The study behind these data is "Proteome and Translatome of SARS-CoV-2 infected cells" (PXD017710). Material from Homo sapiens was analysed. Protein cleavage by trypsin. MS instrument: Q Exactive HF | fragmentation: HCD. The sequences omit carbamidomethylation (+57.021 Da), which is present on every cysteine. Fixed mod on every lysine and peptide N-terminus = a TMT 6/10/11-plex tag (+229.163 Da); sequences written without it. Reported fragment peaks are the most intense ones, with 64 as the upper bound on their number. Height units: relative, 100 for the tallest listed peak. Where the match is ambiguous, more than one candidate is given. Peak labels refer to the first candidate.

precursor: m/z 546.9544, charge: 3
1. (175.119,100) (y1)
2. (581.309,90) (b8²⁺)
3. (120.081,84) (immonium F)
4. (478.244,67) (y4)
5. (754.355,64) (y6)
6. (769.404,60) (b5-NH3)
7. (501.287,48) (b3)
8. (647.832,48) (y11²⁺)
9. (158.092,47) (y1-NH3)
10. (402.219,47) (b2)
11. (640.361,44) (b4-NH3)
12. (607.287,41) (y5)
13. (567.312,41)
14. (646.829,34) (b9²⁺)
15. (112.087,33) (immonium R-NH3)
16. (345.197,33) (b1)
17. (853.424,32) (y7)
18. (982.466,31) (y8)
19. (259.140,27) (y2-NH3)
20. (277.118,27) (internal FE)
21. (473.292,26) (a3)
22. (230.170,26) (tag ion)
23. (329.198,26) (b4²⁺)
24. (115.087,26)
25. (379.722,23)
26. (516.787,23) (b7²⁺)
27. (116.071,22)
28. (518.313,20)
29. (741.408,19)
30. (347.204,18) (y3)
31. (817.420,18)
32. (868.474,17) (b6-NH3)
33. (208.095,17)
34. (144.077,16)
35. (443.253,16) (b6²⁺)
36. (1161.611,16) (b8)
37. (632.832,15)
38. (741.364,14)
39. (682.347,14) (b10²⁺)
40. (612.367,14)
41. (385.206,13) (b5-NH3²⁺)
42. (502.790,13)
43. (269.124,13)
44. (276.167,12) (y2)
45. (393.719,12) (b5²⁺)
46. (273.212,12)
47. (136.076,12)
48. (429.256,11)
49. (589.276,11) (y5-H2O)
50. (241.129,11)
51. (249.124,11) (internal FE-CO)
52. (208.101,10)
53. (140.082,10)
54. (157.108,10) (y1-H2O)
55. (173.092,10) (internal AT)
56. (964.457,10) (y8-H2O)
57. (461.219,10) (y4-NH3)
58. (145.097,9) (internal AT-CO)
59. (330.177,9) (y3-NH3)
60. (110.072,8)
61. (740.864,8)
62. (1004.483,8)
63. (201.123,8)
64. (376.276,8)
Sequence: DGVREVFEMATR
Certainty: 0.99
Modifications: only the fixed ones
Theoretical neutral mass: 1637.8398 Da
Mass error: +0.9 ppm
Bonds covered: 11 of 11
Protein match: Transforming protein RhoA (RHOA, P61586)
Residues: 165-176
Precursor neutral mass: 1637.841 Da
Stretches of unproven order: none